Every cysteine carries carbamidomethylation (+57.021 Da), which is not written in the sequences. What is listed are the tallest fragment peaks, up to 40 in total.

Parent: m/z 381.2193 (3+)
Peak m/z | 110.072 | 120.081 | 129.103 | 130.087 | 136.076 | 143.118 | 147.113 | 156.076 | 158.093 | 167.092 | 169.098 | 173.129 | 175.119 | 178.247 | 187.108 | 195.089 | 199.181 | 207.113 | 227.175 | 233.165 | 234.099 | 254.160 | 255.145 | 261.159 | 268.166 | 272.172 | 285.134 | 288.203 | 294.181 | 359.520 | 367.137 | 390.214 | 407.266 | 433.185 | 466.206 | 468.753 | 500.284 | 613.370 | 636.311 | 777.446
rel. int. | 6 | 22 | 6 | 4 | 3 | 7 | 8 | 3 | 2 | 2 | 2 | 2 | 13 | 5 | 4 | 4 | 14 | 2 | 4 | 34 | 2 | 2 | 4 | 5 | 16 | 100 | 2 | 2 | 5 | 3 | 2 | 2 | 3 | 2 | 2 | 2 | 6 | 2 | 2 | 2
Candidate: GLGHGDVVLFK, 0.99
Mods: none; Precursor error: +6.1 ppm; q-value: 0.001; Order taken from the database: G1-H4, G5-V7
Explained peaks: 147.113 = y1 | 294.181 = y2 | 407.266 = y3 | 777.446 = y7 | 636.311 = b7 | 129.103 = y1-18 | 130.087 = y1-17 | 143.118 = a2 | 110.072 = H immonium | 120.081 = F immonium

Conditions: The sample was obtained from Moorella thermoacetica ATCC 39073. Recorded for this sample: strain: ATCC 39073. Proteolysis: trypsin. These are HCD spectra acquired on Orbitrap Fusion Lumos.